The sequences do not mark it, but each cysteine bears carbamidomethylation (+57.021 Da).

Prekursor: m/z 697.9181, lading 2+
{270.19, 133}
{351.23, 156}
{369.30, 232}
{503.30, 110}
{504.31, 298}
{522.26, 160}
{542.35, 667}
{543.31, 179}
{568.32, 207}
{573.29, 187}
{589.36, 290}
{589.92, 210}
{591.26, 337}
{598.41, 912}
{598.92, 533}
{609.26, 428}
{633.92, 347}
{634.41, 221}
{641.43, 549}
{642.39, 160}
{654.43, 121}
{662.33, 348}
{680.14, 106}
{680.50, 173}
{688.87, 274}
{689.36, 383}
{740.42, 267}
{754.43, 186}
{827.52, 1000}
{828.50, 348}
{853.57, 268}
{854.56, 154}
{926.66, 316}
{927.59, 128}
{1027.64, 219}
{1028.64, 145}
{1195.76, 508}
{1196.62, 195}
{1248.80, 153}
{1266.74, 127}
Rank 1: KAPATVSVVPAGAVK (99%)
Formula: C63H111N17O18
Calculated monoisotopic mass: 1393.8293 Da
Precursor error: -5.5 ppm
Explained intensity: 67%
Bond coverage: 9 of 14
From protein: Uncharacterized protein (AB1Y20_011260, A0AB34IPK7)
Protein's organism: Prymnesium parvum
Order taken from the database: P3-A4, P10-V14
Ion assignments:
| m/z | ion |
|---|---|
| 351.23 | b4-NH3 |
| 542.35 | y6 |
| 543.31 | y6 M+1 |
| 568.32 | b6 |
| 589.36 | y13-H2O^2 |
| 598.41 | y13^2 |
| 633.92 | y14^2 |
| 641.43 | y7 |
| 642.39 | y7 M+1 |
| 689.36 | precursor-H2O^2 |
| 740.42 | y8 |
| 754.43 | b8 |
| 827.52 | y9 |
| 828.50 | y9 M+1 |
| 853.57 | b9 |
| 854.56 | b9 M+1 |
| 926.66 | y10 |
| 927.59 | y10 M+1 |
| 1027.64 | y11 |
| 1028.64 | y11 M+1 |
| 1195.76 | y13 |
| 1196.62 | y13 M+1 |
| 1248.80 | b14 |
| 1266.74 | y14 |

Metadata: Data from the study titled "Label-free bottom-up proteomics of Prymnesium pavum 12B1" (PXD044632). Taxonomy: Prymnesium parvum. Recorded for this sample: strain: 12B1; material: lyophilized cell pellet; extract: tryptic peptides (urea/SDS lysate). The proteins had been digested by trypsin. The measurements used Orbitrap Fusion as the mass spectrometer and CID for fragmentation. Fragments were measured at unit resolution, so match them within 0.5 m/z.